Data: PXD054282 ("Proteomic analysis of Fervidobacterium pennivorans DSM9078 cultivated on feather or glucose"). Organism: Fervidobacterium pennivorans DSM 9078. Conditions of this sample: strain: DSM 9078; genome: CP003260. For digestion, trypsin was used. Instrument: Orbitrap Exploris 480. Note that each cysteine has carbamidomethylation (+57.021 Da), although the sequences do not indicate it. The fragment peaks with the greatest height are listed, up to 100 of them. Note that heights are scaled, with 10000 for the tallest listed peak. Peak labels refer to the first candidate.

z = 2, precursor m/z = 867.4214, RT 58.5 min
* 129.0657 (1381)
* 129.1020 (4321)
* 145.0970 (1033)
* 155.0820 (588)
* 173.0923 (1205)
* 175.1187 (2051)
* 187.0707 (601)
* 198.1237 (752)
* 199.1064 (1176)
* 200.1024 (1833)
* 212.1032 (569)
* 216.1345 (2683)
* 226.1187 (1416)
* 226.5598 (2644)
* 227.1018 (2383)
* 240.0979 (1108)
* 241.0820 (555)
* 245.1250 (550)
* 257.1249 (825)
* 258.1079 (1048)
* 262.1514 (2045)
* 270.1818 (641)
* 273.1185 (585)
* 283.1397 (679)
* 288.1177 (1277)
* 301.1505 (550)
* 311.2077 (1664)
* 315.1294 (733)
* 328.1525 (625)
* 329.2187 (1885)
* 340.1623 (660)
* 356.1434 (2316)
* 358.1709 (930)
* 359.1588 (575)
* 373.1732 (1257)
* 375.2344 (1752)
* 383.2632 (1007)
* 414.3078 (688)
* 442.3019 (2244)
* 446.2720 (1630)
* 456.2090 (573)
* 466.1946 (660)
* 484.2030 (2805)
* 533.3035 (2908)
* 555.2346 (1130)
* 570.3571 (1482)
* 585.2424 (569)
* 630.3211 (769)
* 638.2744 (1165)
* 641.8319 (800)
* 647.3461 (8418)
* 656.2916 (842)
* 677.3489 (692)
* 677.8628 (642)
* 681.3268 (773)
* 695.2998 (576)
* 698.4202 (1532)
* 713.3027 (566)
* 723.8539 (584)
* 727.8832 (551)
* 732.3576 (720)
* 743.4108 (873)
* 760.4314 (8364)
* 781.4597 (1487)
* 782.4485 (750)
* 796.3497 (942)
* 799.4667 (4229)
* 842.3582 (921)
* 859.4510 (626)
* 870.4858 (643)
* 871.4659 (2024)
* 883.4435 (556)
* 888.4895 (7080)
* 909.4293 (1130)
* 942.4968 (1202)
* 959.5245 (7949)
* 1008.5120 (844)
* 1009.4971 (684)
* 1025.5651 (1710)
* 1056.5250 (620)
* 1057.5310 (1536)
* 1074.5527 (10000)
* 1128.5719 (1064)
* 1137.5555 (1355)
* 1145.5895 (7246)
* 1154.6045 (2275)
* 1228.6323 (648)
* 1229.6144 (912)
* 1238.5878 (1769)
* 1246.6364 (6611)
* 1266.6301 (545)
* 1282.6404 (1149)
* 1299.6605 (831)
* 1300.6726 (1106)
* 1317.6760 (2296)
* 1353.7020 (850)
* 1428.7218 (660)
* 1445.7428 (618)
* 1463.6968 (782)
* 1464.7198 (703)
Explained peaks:
- a2, 129.1020
- y1, 175.1187
- y5, 681.3268
- y12-NH3++, 723.8539
- y12++, 732.3576
- y6, 796.3497
- y7, 909.4293
- y8, 1008.5120
- y9, 1137.5555
- y10, 1238.5878
- y12, 1463.6968
Best match: GVNPQTEVIDYDEVR 85%
Mods: none
Elemental formula: C74H116N20O28
Calculated mass: 1732.8268 Da
Mass error: +0.8 ppm
Intensity explained: 9%
Bond coverage: 8 of 14
Measured neutral mass: 1732.828 Da
Cleavage: one end was not made by the enzyme
Order taken from the database: G1-N3, P4-Q5, Y11-V14